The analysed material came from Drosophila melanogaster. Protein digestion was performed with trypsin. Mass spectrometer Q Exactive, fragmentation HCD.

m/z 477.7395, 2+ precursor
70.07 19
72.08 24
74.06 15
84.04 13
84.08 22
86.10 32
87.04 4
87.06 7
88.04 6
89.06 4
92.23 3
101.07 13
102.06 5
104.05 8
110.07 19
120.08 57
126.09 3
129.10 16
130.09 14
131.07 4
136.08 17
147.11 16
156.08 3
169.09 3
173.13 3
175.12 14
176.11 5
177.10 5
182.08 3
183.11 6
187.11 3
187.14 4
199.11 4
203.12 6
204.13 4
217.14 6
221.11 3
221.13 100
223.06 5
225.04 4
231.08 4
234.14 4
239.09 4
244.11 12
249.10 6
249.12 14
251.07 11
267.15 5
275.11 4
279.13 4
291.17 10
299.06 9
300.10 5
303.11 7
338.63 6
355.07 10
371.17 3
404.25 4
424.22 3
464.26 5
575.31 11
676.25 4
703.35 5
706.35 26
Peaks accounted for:
  147.11 y1+ +K
  234.14 y2+ +S
  291.17 y3+ +G
  404.25 y4+ +L
  575.31 y6+ +GN
  706.35 y7+ +M
  249.12 b2+ +TF
  129.10 y1-H2O+
  130.09 y1-NH3+
  74.06 a1+
  221.13 a2+
  303.11 int MGN
  84.08 immonium K-NH3
  86.10 immonium L/I
  87.06 immonium N
  104.05 immonium M
  120.08 immonium F
Top hit: TFMGNLGSK
Certainty: very strong
Calculated monoisotopic mass: 953.4641 Da | Mass error: +0.4 ppm | Matched intensity: 54% | Backbone bonds with an ion: 6 of 8 | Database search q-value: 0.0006 | Protein match: Apolipophorins (apolpp, Q9V496) | Species: Drosophila melanogaster | Neutral mass: 953.464 Da | Termini: one end was not made by the enzyme | Stretches of unproven order: T1-F2, G4-N5